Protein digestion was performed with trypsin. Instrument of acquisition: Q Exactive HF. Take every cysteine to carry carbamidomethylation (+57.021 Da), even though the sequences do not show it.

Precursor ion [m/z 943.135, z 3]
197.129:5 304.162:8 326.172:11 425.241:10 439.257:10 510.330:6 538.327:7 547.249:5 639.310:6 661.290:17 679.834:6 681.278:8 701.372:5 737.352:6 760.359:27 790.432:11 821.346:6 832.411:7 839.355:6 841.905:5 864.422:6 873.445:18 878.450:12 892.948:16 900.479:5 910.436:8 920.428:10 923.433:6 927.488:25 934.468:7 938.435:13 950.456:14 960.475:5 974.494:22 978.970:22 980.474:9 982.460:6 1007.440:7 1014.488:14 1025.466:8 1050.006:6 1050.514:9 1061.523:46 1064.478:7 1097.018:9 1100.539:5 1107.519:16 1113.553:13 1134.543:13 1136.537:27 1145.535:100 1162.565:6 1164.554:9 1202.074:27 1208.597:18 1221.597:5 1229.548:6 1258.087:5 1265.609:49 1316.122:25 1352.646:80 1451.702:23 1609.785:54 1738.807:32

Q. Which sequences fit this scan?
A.
#1 VPVELPTESHEGTVSGFSTLVNAGDER	99%

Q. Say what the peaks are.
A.
- 304.162: y2
- 547.249: y5
- 661.290: y6
- 760.359: y7
- 873.445: y8
- 974.494: y9
- 1061.523: y10
- 1208.597: y11
- 1265.609: y12
- 1352.646: y13
- 1451.702: y14
- 1609.785: y16
- 1097.018: y21^2
- 1145.535: y22^2
- 1202.074: y23^2
- 1316.122: y25^2
- 197.129: b2
- 425.241: b4
- 538.327: b5
- 1136.537: y22-H2O^2
- 1258.087: y24-NH3^2
- 679.834: b13-H2O^2
- 510.330: a5
- 326.172: internal PVE
- 439.257: internal PVEL

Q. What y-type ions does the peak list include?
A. y2, y5, y6, y7, y8, y9, y10, y11, y12, y13, y14, y16, y21, y22, y23 and y25.